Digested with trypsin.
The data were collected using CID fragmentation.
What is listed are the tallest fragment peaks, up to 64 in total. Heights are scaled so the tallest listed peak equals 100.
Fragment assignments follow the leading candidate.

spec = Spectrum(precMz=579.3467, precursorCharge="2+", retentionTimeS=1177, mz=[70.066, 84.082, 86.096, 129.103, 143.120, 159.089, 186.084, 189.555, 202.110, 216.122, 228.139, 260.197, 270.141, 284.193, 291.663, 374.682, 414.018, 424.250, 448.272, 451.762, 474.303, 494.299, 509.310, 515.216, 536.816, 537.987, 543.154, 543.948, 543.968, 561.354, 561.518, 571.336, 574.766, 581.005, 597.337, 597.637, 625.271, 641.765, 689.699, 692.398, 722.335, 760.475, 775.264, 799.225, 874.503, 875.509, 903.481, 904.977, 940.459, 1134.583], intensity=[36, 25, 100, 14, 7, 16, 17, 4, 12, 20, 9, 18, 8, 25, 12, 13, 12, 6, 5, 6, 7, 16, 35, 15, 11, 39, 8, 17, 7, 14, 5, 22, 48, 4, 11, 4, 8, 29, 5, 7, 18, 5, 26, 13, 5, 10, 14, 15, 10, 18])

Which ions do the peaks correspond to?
[(260.197, "y2 +IK"), (448.272, "y4 +TS"), (561.354, "y5 +I"), (874.503, "y8 +NAQ"), (494.299, "y9++ +L"), (284.193, "b3 +LGL"), (597.337, "b6 +NAQ"), (129.103, "y1-H2O"), (692.398, "b7-H2O"), (143.120, "a2"), (84.082, "imm. K-NH3"), (86.096, "imm. L/I")]

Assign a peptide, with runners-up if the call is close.
LGLNAQITSIK (99%)

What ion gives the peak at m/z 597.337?
m/z 597.337 corresponds to b6, i.e. the first 6 residues (LGLNAQ), charge 1+.